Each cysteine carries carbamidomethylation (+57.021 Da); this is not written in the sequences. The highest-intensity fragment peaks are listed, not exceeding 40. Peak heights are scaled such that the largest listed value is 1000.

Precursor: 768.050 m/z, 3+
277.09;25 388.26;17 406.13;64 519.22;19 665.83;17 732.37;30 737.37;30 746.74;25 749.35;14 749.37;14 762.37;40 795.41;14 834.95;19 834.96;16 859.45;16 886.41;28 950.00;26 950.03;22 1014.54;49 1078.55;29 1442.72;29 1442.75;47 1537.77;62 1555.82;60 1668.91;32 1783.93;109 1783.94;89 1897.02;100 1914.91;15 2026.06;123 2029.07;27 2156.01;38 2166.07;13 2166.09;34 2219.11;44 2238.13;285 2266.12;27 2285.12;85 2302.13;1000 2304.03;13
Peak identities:
277.09 b_2
388.26 y_4
406.13 b_3
519.22 b_4
749.35 y_7
762.37 prec-NH3(3+)
834.95 y_15(2+)
886.41 y_8
1442.72 y_13
1555.82 y_14
1668.91 y_15
1783.93 y_16
1897.02 y_17
1914.91 b_16
2026.06 y_18
2156.01 b_19
2302.13 prec
Proposed peptides: {"M[+15.9949]EELDLILESVKHDMDAAVK": "almost certain"}
Elemental formula: C98H164N24O35S2; Matched intensity: 63%; Cleavages seen: 10 of 19; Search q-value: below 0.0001; Measured neutral mass: 2301.128 Da

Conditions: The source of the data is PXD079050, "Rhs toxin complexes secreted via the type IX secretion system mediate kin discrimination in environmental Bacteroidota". Derived from Chryseobacterium nematophagum. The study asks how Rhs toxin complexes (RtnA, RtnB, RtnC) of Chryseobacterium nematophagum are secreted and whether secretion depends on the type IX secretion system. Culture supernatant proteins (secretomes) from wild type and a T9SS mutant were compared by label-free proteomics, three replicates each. Recorded for this sample: material: culture supernatant (secreted proteins); genotype: wild type; time: overnight culture; extract: TCA precipitation. Protease for the digest: trypsin. The measurements were made on timsTOF HT.